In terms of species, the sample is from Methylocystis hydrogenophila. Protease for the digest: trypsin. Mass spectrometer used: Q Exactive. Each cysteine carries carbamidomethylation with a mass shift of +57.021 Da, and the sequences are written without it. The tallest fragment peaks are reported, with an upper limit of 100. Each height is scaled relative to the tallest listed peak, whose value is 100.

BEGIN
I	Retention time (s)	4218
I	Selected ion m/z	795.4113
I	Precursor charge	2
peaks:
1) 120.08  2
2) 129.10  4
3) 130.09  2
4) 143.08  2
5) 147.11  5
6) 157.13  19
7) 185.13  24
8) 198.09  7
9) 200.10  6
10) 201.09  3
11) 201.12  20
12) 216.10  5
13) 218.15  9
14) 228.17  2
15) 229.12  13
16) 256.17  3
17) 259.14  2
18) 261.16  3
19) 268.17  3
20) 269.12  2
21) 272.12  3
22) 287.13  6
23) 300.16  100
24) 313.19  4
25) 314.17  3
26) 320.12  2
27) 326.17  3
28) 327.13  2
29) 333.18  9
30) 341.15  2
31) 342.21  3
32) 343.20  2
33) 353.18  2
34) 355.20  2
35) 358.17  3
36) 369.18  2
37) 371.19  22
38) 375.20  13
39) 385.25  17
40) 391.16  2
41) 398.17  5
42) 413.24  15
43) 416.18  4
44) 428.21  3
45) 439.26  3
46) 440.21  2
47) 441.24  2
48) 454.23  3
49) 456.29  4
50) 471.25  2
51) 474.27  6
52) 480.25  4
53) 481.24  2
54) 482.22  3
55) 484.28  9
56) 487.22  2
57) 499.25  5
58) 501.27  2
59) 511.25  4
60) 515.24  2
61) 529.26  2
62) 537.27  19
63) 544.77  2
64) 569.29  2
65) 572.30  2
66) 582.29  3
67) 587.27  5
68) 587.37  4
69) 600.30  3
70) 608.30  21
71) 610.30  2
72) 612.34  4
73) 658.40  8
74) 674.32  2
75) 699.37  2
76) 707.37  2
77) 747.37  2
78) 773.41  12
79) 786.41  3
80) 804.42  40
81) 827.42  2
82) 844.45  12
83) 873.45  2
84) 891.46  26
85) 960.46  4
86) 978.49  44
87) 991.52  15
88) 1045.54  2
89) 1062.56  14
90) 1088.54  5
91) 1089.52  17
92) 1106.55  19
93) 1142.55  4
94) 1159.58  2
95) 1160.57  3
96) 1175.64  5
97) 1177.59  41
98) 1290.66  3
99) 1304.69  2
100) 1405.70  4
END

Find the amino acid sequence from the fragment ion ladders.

The precursor is at m/z 795.4113, its charge is 2+, and its neutral mass is 1588.808 Da.

Series: y; read from: C-terminus; start: water plus a proton (19.018):
y1 147.11: +128.09 = K
y2 218.15: +71.04 = A
y3 333.18: +115.03 = D
y4 480.25: +147.07 = F
y5 537.27: +57.02 = G
y6 608.30: +71.03 = A
y7 707.37: +99.07 = V
y8 804.42: +97.05 = P
y9 891.46: +87.04 = S
y10 978.49: +87.03 = S
y11 1106.55: +128.06 = Q
y12 1177.59: +71.04 = A
y13 1290.66: +113.07 = L/I
y14 1405.70: +115.04 = D
How far from the last y ion to MH+? 184.12 = possibly A + L/I

Beginning at a proton (1.007), read the b ions from the N-terminus:
b2 185.13: +184.12 = possibly A + L/I
b3 300.16: +115.03 = D
b4 413.24: +113.08 = L/I
b6 612.34: +199.10 = possibly A + Q
b7 699.37: +87.03 = S

Putting the steps together: (184.12 Da)DLAQSSPVAGFDAK. This is not a full sequence. L is written for L/I.

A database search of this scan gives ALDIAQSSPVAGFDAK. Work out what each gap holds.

184.12 Da is AL, whose residues add up to 184.121.
The whole peptide comes to 1588.810 Da, against 1588.808 measured.

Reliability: 99%
Identified fragments: 120.08 is imm(F); 129.10 is y1-H2O+; 130.09 is y1-NH3+; 147.11 is y1+; 157.13 is a2+; 185.13 is b2+; 198.09 is int QS-H2O; 200.10 is int AQ; 201.12 is y2-NH3+; 216.10 is int QS; 218.15 is y2+; 229.12 is int LD; 268.17 is int PVA; 269.12 is int AQS-H2O; 272.12 is int SSP; 287.13 is int AQS; 300.16 is b3+; 313.19 is int IAQ; 320.12 is int GFD; 333.18 is y3+; 342.21 is int LDI; 355.20 is int SPVA; 371.19 is int SSPV; 385.25 is a4+; 391.16 is int AGFD; 413.24 is b4+; 428.21 is int DIAQ; 480.25 is y4+; 481.24 is y10-NH3++; 537.27 is y5+; 544.77 is y11-H2O++; 608.30 is y6+; 612.34 is b6+; 699.37 is b7+; 707.37 is y7+; 804.42 is y8+; 873.45 is y9-H2O+; 891.46 is y9+; 978.49 is y10+; 1088.54 is y11-H2O+; 1089.52 is y11-NH3+; 1106.55 is y11+; 1159.58 is y12-H2O+; 1160.57 is y12-NH3+; 1177.59 is y12+; 1290.66 is y13+; 1405.70 is y14+